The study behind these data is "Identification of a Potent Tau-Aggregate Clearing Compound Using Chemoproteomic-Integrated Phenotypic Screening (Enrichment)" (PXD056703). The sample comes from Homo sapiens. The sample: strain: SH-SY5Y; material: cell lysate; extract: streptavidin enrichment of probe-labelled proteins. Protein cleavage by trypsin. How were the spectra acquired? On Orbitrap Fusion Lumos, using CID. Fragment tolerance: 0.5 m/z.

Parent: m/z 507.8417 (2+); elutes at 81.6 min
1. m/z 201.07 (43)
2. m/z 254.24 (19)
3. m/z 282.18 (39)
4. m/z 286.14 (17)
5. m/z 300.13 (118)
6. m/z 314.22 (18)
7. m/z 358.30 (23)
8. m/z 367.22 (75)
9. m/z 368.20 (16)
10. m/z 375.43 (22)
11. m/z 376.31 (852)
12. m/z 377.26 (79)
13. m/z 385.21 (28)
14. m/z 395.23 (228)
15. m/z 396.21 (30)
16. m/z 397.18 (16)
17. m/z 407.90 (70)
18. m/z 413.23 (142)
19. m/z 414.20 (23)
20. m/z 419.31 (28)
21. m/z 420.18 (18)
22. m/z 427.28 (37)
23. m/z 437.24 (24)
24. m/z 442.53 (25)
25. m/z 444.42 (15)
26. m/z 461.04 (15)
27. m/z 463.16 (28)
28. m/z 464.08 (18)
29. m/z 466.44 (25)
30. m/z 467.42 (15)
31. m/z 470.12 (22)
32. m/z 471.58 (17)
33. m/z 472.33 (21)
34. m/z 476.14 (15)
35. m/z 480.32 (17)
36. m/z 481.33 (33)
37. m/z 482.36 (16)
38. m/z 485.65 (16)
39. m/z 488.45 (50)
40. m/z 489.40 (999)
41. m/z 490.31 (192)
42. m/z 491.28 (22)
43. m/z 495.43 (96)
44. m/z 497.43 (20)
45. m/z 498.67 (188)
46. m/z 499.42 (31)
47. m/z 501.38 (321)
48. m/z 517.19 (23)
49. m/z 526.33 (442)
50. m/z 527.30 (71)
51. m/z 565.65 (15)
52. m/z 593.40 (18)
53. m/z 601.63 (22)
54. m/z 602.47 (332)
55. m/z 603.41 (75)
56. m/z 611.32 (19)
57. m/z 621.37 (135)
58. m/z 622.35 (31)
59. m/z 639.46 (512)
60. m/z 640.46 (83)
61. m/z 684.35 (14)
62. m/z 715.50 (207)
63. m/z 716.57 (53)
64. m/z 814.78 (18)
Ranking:
- EAVLLLK(tmt) (98%)
Precursor error: +0.1 ppm
Matched intensity: 80%
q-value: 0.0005
Protein match: Large ribosomal subunit protein uL4 (RPL4, P36578)
Organism: Homo sapiens
Measured neutral mass: 1013.669 Da
Order not shown by the fragments: E1-A2
Assignments: 201.07 -> b2; 282.18 -> b3-H2O; 300.13 -> b3; 376.31 -> y1; 377.26 -> y1 13C; 385.21 -> a4; 395.23 -> b4-H2O; 396.21 -> b4-H2O 13C; 407.90 -> y5++; 413.23 -> b4; 414.20 -> b4 13C; 472.33 -> y2-NH3; 489.40 -> y2; 490.31 -> y2 13C; 498.67 -> precursor-H2O++; 526.33 -> b5; 527.30 -> b5 13C; 602.47 -> y3; 603.41 -> y3 13C; 621.37 -> b6-H2O; 622.35 -> b6-H2O 13C; 639.46 -> b6; 640.46 -> b6 13C; 715.50 -> y4; 716.57 -> y4 13C